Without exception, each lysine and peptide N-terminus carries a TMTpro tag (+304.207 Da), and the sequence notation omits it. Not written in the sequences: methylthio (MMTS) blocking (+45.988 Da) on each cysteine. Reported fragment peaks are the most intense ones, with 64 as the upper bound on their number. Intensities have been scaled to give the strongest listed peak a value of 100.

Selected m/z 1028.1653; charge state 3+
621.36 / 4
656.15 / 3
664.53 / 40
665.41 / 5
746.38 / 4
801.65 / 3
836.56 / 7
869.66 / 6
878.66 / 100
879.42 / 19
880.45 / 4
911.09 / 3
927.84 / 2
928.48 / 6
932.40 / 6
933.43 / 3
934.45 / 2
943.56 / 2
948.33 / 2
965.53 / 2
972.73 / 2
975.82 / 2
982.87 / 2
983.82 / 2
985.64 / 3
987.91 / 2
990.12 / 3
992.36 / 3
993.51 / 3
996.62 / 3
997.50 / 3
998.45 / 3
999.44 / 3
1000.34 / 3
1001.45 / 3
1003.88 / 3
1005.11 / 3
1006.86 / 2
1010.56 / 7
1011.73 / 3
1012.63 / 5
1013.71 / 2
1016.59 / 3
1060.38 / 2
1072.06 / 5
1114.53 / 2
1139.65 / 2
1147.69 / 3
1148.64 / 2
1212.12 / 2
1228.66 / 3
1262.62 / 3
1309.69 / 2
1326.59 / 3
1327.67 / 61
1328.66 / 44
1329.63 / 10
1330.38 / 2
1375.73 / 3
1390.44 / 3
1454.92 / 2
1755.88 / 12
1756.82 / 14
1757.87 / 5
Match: GSTASQYDNVPGPELDSGASVEEALER
Confidence: 99%
Mods: only the fixed ones
Chemical formula: C123[13C]7H205N33[15N]2O51
Error: +1.3 ppm
Intensity explained: 69%
Bonds covered: 12 of 26
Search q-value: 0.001
Protein's organism: Homo sapiens
Measured neutral mass: 3081.474 Da
Peaks accounted for:
621.36 / 4 = b4
656.15 / 3 = ?
664.53 / 40 = b10(2+)
665.41 / 5 = ?
746.38 / 4 = y6
801.65 / 3 = y15(2+)
836.56 / 7 = b6
869.66 / 6 = ?
878.66 / 100 = y17(2+)
879.42 / 19 = ?
880.45 / 4 = ?
911.09 / 3 = b15(2+)
927.84 / 2 = ?
928.48 / 6 = ?
932.40 / 6 = y8
933.43 / 3 = y8 13C
934.45 / 2 = ?
943.56 / 2 = ?
948.33 / 2 = ?
965.53 / 2 = ?
972.73 / 2 = ?
975.82 / 2 = ?
982.87 / 2 = ?
983.82 / 2 = ?
985.64 / 3 = ?
987.91 / 2 = ?
990.12 / 3 = ?
992.36 / 3 = ?
993.51 / 3 = ?
996.62 / 3 = ?
997.50 / 3 = ?
998.45 / 3 = ?
999.44 / 3 = b7
1000.34 / 3 = b7 13C
1001.45 / 3 = ?
1003.88 / 3 = ?
1005.11 / 3 = ?
1006.86 / 2 = ?
1010.56 / 7 = ?
1011.73 / 3 = ?
1012.63 / 5 = ?
1013.71 / 2 = ?
1016.59 / 3 = ?
1060.38 / 2 = ?
1072.06 / 5 = ?
1114.53 / 2 = b8
1139.65 / 2 = ?
1147.69 / 3 = y11
1148.64 / 2 = y11 13C
1212.12 / 2 = ?
1228.66 / 3 = b9
1262.62 / 3 = y12
1309.69 / 2 = b10-H2O
1326.59 / 3 = ?
1327.67 / 61 = b10
1328.66 / 44 = b10 13C
1329.63 / 10 = ?
1330.38 / 2 = ?
1375.73 / 3 = y13
1390.44 / 3 = ?
1454.92 / 2 = ?
1755.88 / 12 = y17
1756.82 / 14 = y17 13C
1757.87 / 5 = ?

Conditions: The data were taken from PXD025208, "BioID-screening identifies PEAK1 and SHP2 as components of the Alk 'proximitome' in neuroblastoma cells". Organism: Homo sapiens. Sample details: strain: neuroblastoma cell line expressing inducible ALK-BirA*; material: cells; extract: streptavidin pull-down of biotinylated proteins. Protein digestion was performed with trypsin. Data were collected with CID fragmentation on Orbitrap Fusion Lumos. Fragment m/z values are accurate only to about 0.5.